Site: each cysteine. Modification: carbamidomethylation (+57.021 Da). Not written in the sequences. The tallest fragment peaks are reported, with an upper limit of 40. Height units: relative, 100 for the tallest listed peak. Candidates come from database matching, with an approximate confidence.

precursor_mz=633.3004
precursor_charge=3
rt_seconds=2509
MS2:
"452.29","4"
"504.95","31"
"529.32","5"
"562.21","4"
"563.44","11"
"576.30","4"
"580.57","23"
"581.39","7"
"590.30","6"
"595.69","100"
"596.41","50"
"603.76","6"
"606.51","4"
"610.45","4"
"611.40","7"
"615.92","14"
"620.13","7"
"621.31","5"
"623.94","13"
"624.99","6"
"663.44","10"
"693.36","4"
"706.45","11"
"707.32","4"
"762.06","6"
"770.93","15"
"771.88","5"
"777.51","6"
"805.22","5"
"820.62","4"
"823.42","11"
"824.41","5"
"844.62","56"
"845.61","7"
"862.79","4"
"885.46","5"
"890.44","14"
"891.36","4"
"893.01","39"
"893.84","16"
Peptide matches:
  IPFECQDGKCGSCLVK, high
Formula: C79H128N22O26S3; Theoretical neutral mass: 1896.8532 Da; Share of listed intensity explained: 55%; Bond coverage: 7 of 15; Precursor neutral mass: 1896.879 Da; Order not shown by the fragments: F3-E4, C5-D7, G8-K9, S12-K16
Assignments:
504.95,y9(2+)
563.44,y14(3+)
595.69,y15(3+)
606.51,y5
663.44,y6
706.45,y12(2+)
823.42,y7
824.41,y7+i
844.62,y14(2+)
890.44,b7
891.36,b7+i
893.01,y15(2+)

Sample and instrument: Experimental condition: organism: Azotobacter chroococcum; strain: NCIMB 8003; material: cells. Protein cleavage by trypsin. Instrument: Orbitrap Fusion (fragmentation by CID). MS2 resolution: low (0.5 m/z tolerance).